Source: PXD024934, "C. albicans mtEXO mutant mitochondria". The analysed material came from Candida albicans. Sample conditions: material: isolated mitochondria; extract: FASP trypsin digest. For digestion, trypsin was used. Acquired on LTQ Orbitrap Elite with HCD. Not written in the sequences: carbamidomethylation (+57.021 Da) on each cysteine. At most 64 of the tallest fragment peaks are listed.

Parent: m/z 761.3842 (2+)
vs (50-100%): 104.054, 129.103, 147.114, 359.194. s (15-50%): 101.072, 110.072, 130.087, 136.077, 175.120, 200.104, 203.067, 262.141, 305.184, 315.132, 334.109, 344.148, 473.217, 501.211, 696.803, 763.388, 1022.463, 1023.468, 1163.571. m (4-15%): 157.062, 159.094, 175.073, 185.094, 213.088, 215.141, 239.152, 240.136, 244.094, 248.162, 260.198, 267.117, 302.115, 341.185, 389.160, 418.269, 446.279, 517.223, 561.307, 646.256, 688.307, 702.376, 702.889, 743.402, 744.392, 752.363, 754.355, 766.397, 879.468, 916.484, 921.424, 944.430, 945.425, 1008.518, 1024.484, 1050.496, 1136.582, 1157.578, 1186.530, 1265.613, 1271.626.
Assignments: 147.114 = y1, 262.141 = y2, 359.194 = y3, 916.484 = y9, 1265.613 = y12, 1050.496 = b10, 1163.571 = b11, 129.103 = y1-18, 130.087 = y1-17, 341.185 = y3-18, 239.152 = b2-18, 240.136 = b2-17, 315.132 = int QDA, 101.072 = immonium Q, 136.077 = immonium Y
Leading candidate: KQDAYSSNVGIPDK (probable, 90%)
Mods: none | Share of listed intensity explained: 39% | Cleavages seen: 6 of 13 | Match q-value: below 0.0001 | Taxon: Candida albicans | Precursor neutral mass: 1520.754 Da | Order not fixed by the main ion series: K1-Q2, D3-Y5, S6-G10